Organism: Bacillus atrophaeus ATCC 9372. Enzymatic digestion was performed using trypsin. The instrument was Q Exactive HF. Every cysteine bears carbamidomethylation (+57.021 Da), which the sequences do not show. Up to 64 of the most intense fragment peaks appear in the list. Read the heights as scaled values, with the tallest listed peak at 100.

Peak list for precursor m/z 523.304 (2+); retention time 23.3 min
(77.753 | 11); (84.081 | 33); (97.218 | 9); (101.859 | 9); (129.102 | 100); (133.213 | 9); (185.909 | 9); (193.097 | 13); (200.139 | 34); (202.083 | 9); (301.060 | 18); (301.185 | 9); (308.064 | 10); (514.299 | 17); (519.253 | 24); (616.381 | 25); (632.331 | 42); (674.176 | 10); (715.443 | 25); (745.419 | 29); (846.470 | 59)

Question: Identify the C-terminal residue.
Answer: R = arginine.

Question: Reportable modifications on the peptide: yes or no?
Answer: Nope.

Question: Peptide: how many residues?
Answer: 9 residues long.

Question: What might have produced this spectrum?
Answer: AKTILTENR (prob. 0.99)

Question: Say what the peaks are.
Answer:
| m/z | ion |
|---|---|
| 84.081 | immonium K-17 |
| 200.139 | b2 |
| 301.185 | b3 |
| 514.299 | parent-18^2+ |
| 519.253 | y4 |
| 632.331 | y5 |
| 745.419 | y6 |
| 846.470 | y7 |

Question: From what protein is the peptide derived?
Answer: ATP-dependent zinc metalloprotease FtsH (ftsH, A0ABN3ZFS3), residues 568 to 576.

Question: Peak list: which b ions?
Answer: b2 and b3.

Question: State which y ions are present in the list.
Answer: y4, y5, y6 and y7.

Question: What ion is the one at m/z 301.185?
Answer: m/z 301.185 is labelled b3, which refers to the first 3 residues (AKT), charge 1+.